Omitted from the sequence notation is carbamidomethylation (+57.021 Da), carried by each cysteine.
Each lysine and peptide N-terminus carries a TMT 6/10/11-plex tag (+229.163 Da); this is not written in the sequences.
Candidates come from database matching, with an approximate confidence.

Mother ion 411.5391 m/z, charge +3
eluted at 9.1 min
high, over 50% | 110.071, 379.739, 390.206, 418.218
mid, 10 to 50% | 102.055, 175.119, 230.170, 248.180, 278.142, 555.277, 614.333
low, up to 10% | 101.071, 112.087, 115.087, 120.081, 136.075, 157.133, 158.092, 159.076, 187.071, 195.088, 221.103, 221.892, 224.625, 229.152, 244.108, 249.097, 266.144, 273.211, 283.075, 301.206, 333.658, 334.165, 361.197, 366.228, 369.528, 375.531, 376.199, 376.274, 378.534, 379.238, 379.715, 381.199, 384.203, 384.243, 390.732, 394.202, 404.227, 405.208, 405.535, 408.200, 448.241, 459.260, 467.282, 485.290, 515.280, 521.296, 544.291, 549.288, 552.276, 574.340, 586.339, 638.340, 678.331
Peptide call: AM(+15.99)TEHGWR (confidence 0.99)
Calculated mass: 1231.5971 Da
Precursor mass error: -1.3 ppm
Intensity explained: 58%
Cleavages seen: 7 of 7
Identified fragments: imm E (102.055) | imm H (110.071) | imm R-NH3 (112.087) | y1-NH3 (158.092) | y1 (175.119) | HG internal (195.088) | whole tag (230.170) | GW internal (244.108) | a1 (273.211) | y4^2+ (278.142) | b1 (301.206) | y5-H2O^2+ (333.658) | y2 (361.197) | b2-CH4SO (384.243) | precursor-CH4SO^3+ (390.206) | precursor-H2O^3+ (405.535) | b5^2+ (408.200) | y3 (418.218) | b2 (448.241) | b3-CH4SO (485.290) | a3 (521.296) | b3 (549.288) | y4 (555.277) | b4-CH4SO (614.333) | b4 (678.331)

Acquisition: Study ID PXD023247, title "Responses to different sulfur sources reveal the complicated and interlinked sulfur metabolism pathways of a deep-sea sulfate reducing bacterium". Sample organism: Oceanidesulfovibrio marinus. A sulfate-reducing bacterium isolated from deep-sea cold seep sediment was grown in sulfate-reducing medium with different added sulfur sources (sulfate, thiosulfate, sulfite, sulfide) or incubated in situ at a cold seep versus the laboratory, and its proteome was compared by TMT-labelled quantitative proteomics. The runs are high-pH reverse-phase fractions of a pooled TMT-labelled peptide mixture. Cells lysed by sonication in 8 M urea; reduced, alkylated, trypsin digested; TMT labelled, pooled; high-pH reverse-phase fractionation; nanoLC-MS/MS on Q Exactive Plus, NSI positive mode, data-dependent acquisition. Experimental condition: run type: fraction series; strain: CS1; material: cells. Cleaved with trypsin. Precursors were fragmented using HCD; instrument: Q Exactive Plus.